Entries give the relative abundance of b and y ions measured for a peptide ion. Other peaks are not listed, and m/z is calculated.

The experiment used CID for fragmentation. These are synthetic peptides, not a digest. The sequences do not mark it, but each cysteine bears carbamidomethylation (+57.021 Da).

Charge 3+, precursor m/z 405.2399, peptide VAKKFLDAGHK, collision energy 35
534.3035,10000 <b(10)++>
522.3035,6152 <y(9)++>
557.8220,5386 <y(10)++>
394.2085,3845 <y(7)++>
171.1128,3076 <b(2)>
344.2312,2307 <b(6)++>
458.2560,2307 <y(8)++>
527.2573,2307 <y(5)>
341.1932,1538 <y(3)>
412.2303,1538 <y(4)>
147.1128,769 <y(1)>
437.2633,769 <b(8)++>

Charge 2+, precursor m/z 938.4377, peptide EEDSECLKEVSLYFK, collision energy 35
751.8816,10000 <y(12)++>
809.3951,7358 <y(13)++>
885.4716,6226 <y(7)>
1013.5666,4341 <y(8)>
657.3607,4150 <y(5)>
1286.6813,3962 <y(10)>
756.4291,3774 <y(6)>
457.2445,3020 <y(3)>
1219.5148,3020 <b(10)>
1126.6506,2830 <y(9)>
294.1812,2075 <y(2)>
863.3087,2075 <b(7)>
1582.6941,1887 <b(13)>
570.3286,1698 <y(4)>
643.8443,1510 <y(10)++>
1120.4463,1321 <b(9)>
1729.7626,1321 <b(14)>
873.9164,1132 <y(14)++>
708.3656,944 <y(11)++>
1306.5468,944 <b(11)>
1419.6309,944 <b(12)>
750.2247,755 <b(6)>
865.3849,755 <b(14)++>
1415.7239,755 <y(11)>
1502.7560,755 <y(12)>
443.2395,566 <y(7)++>
563.8290,566 <y(9)++>
991.4037,566 <b(8)>
461.1514,378 <b(4)>
590.1940,378 <b(5)>
653.7770,378 <b(11)++>
1617.7828,378 <y(13)>
374.1194,189 <b(3)>
496.2055,189 <b(8)++>
610.2610,189 <b(10)++>
710.3190,189 <b(12)++>

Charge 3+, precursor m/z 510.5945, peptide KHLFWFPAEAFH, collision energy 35
430.2343,10000 <b(6)++>
336.1610,8301 <y(6)++>
671.3148,6899 <y(6)>
859.4614,2800 <b(6)>
409.6952,1600 <y(7)++>
574.2620,1100 <y(5)>
478.7607,1000 <b(7)++>
503.2249,800 <y(4)>
576.2691,800 <y(9)++>
712.3929,700 <b(5)>
379.2452,500 <b(3)>
526.3137,500 <b(4)>
701.3406,500 <y(11)++>
356.7001,400 <b(5)++>
818.3832,400 <y(7)>
374.1823,300 <y(3)>
578.8005,300 <b(9)++>
156.0768,200 <y(1)>
502.7349,200 <y(8)++>
614.3191,200 <b(10)++>
687.8533,200 <b(11)++>
632.8111,100 <y(10)++>

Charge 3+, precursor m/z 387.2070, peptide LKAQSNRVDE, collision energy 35
506.7803,10000 <b(9)++>
523.7649,3401 <y(9)++>
449.2669,2300 <b(8)++>
148.0604,1100 <y(1)>
459.7174,1100 <y(8)++>
399.7327,1000 <b(7)++>
263.0874,800 <y(2)>
360.1696,800 <y(6)++>
242.1863,400 <b(2)>
441.2820,400 <b(4)>
362.1558,300 <y(3)>
518.2569,300 <y(4)>
632.2998,300 <y(5)>
719.3318,300 <y(6)>
264.6606,200 <b(5)++>
313.2234,200 <b(3)>
424.1989,200 <y(7)++>

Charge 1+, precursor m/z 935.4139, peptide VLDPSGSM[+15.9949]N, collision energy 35
608.2344,10000 <y(6)>
803.3604,6699 <b(8)>
723.2614,5498 <y(7)>
656.3250,1801 <b(7)>
569.2930,500 <b(6)>
511.1817,300 <y(5)>
424.1497,200 <y(4)>
512.2715,200 <b(5)>
367.1282,100 <y(3)>
836.3455,100 <y(8)>

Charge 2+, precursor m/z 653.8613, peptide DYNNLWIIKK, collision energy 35
596.3478,10000 <y(9)++>
514.8162,3899 <y(8)++>
687.4552,3701 <y(5)>
1028.6251,2300 <y(8)>
914.5822,2100 <y(7)>
501.3759,1899 <y(4)>
620.2675,1899 <b(5)>
800.5392,1500 <y(6)>
275.2078,1200 <y(2)>
388.2918,1200 <y(3)>
919.4308,1000 <b(7)>
507.1834,900 <b(4)>
806.3468,900 <b(6)>
1032.5149,900 <b(8)>
457.7947,600 <y(7)++>
279.0975,500 <b(2)>
393.1405,300 <b(3)>
580.8086,200 <b(9)++>
1160.6099,200 <b(9)>

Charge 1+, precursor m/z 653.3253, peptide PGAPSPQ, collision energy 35
428.2140,10000 <y(4)>
244.1292,6899 <y(2)>
410.2034,5698 <b(5)>
499.2511,2000 <y(5)>
507.2562,1600 <b(6)>
323.1714,700 <b(4)>
226.1186,600 <b(3)>
331.1612,500 <y(3)>
556.2725,500 <y(6)>

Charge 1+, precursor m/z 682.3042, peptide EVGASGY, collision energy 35
454.1932,10000 <y(5)>
501.2303,8184 <b(6)>
326.1347,6909 <y(3)>
444.2089,5820 <b(5)>
357.1768,4363 <b(4)>
397.1718,2181 <y(4)>
239.1026,909 <y(2)>
286.1397,545 <b(3)>
553.2617,364 <y(6)>

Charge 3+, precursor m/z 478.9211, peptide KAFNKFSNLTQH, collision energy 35
653.8306,10000 <y(11)++>
618.3120,7002 <y(10)++>
640.3433,2800 <b(11)++>
699.3420,2300 <y(6)>
156.0768,2200 <y(1)>
385.1830,1899 <y(3)>
544.7778,1200 <y(9)++>
461.2507,1100 <b(4)>
612.3100,1100 <y(5)>
498.2671,1000 <y(4)>
846.4105,1000 <y(7)>
589.3456,800 <b(5)>
423.7089,700 <y(7)++>
368.7107,500 <b(6)++>
469.2481,500 <b(8)++>
487.7563,400 <y(8)++>
576.3140,400 <b(10)++>
1151.6207,400 <b(10)>
200.1394,300 <b(2)>
412.2267,300 <b(7)++>
284.1353,200 <y(2)>
347.2078,200 <b(3)>
525.7902,200 <b(9)++>
736.4141,200 <b(6)>
823.4461,200 <b(7)>

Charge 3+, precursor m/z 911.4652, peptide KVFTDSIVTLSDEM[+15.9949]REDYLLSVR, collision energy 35
890.4982,10000 <b(8)>
1253.1125,7700 <y(21)++>
1302.6467,4199 <y(22)++>
1071.5410,2600 <y(18)++>
971.4830,2300 <y(16)++>
1179.5782,2200 <y(20)++>
750.4509,1400 <y(6)>
1129.0544,1400 <y(19)++>
713.8534,1200 <y(11)++>
1130.0461,900 <b(19)++>
871.4249,800 <y(14)++>
921.9487,800 <y(15)++>
1028.0250,800 <y(17)++>
814.8829,700 <y(13)++>
649.3321,600 <y(10)++>
791.4298,600 <b(7)>
591.3137,500 <b(5)>
869.9376,500 <b(15)++>
991.5459,500 <b(9)>
771.3669,300 <y(12)++>
865.4778,300 <y(7)>
1073.5040,300 <b(18)++>
1104.6299,300 <b(10)>
1186.5881,300 <b(20)++>
1306.6890,300 <b(12)>
678.3457,200 <b(6)>
994.5204,200 <y(8)>
1191.6620,200 <b(11)>
1279.6383,200 <b(22)++>
375.2391,100 <b(3)>
474.3035,100 <y(4)>
476.2867,100 <b(4)>
587.3875,100 <y(5)>
596.3346,100 <b(11)++>
1230.1041,100 <b(21)++>

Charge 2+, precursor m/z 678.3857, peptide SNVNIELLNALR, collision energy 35
828.4938,10000 <y(7)>
473.2831,6201 <y(4)>
528.2776,3799 <b(5)>
586.3671,3601 <y(5)>
1055.6207,3601 <y(9)>
699.4512,2900 <y(6)>
883.4883,2800 <b(8)>
941.5778,2000 <y(8)>
770.4043,1500 <b(7)>
657.3203,1400 <b(6)>
577.8482,1300 <y(10)++>
359.2401,1100 <y(3)>
288.2030,1000 <y(2)>
1068.5684,1000 <b(10)>
1154.6892,1000 <y(10)>
1181.6525,900 <b(11)>
301.1506,800 <b(3)>
415.1936,700 <b(4)>
997.5313,700 <b(9)>
202.0822,500 <b(2)>
634.8697,300 <y(11)++>

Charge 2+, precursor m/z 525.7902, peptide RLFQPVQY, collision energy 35
545.3195,10000 <b(4)>
435.2532,8799 <b(7)++>
741.4406,8799 <b(6)>
506.2609,7598 <y(4)>
869.4992,6699 <b(7)>
371.2239,3999 <b(6)++>
310.1397,3799 <y(2)>
182.0812,2900 <y(1)>
417.2609,1200 <b(3)>
321.6897,900 <b(5)++>
634.3195,800 <y(5)>
270.1924,300 <b(2)>
409.2082,200 <y(3)>
781.3879,200 <y(6)>
642.3722,100 <b(5)>

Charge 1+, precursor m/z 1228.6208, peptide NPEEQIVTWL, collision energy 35
1097.5262,10000 <b(9)>
810.3992,3896 <b(7)>
911.4469,3896 <b(8)>
711.3308,2856 <b(6)>
598.2467,909 <b(5)>
1114.5779,649 <y(9)>
470.1881,390 <b(4)>